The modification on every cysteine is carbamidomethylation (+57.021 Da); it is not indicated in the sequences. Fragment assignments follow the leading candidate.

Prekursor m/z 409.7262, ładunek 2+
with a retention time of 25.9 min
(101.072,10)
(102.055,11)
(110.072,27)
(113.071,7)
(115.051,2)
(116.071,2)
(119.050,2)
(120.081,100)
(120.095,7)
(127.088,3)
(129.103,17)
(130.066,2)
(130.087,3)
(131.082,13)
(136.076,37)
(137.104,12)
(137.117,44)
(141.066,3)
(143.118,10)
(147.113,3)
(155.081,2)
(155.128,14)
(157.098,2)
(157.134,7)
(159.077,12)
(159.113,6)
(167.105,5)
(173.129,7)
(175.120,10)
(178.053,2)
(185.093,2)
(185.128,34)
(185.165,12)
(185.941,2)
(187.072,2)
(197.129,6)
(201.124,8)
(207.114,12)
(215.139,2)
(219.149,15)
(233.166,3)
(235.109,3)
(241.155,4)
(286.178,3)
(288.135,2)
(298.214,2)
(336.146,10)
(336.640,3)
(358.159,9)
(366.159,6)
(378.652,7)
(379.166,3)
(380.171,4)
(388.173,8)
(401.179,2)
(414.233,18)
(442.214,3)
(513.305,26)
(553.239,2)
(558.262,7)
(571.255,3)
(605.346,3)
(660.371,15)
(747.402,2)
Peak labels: 185.128 [y1 +R[+10.0083]] | 286.178 [y2 +T] | 414.233 [y3 +Q] | 513.305 [y4 +V] | 660.371 [y5 +F] | 747.402 [y6 +S] | 159.077 [b2 +AS] | 141.066 [b2-H2O] | 288.135 [b3-H2O] | 131.082 [a2] | 101.072 [Imm-Q] | 120.081 [Imm-F]
Candidate: ASFVQTR[+10.0083]
Confidence in the match: 0.99
Chemical formula: C29[13C]6H57N7[15N]4O11
Intensity explained: 38%
Bonds covered: 6 of 6
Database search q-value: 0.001
Source protein: Phosphatidylinositol-3-phosphatase SAC1 (SACM1L, Q9NTJ5)
Residues: 251-257
Precursor neutral mass: 817.438 Da
Stretches of unproven order: none

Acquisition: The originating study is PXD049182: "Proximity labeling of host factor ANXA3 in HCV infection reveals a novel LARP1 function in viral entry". Conditions of this sample: organism: Homo sapiens; hepatitis C virus; strain: Huh7.5; material: cell lysate streptavidin pull-down; extract: biotinylated proteins, streptavidin enrichment, in-gel trypsin digest. Digestion of the proteins employed trypsin. MS2 spectra: HCD, acquired on Q Exactive.